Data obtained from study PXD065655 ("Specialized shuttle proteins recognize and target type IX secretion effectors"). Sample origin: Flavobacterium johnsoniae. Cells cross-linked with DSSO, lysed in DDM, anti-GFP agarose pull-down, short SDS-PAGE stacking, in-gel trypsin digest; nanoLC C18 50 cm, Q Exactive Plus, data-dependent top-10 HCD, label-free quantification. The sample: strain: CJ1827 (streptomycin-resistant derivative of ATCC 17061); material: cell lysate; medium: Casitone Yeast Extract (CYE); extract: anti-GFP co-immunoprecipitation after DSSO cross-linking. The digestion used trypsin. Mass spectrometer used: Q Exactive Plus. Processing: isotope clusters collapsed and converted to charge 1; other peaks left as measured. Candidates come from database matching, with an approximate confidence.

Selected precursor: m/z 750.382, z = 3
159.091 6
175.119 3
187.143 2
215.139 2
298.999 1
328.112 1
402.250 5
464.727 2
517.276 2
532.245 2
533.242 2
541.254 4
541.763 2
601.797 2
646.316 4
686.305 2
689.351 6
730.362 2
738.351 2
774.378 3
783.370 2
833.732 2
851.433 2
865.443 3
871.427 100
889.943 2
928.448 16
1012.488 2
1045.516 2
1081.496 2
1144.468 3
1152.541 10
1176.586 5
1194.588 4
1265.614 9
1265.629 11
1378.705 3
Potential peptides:
1. [Carbamidomethyl]-IPFADHIAASNALPQEDINR (prob. 30%)
2. IPFADH[Carbamidomethyl]IAASNALPQEDINR (prob. 20%)
3. IPFAD[Carbamidomethyl]HIAASNALPQEDINR (prob. 20%)
Neutral mass: 2248.124 Da
Ion assignments (first sequence):
159.091 6 none
175.119 3 y(1)
187.143 2 none
215.139 2 none
298.999 1 none
328.112 1 none
402.250 5 y(3)
464.727 2 none
517.276 2 y(4)
532.245 2 none
533.242 2 none
541.254 4 none
541.763 2 none
601.797 2 none
646.316 4 y(5)
686.305 2 none
689.351 6 none
730.362 2 none
738.351 2 b(6)
774.378 3 y(6)
783.370 2 none
833.732 2 none
851.433 2 b(7)
865.443 3 none
871.427 100 y(7)
889.943 2 none
928.448 16 none
1012.488 2 none
1045.516 2 none
1081.496 2 none
1144.468 3 none
1152.541 10 none
1176.586 5 b(11)-H2O
1194.588 4 b(11)
1265.614 9 none
1265.629 11 b(12)
1378.705 3 b(13)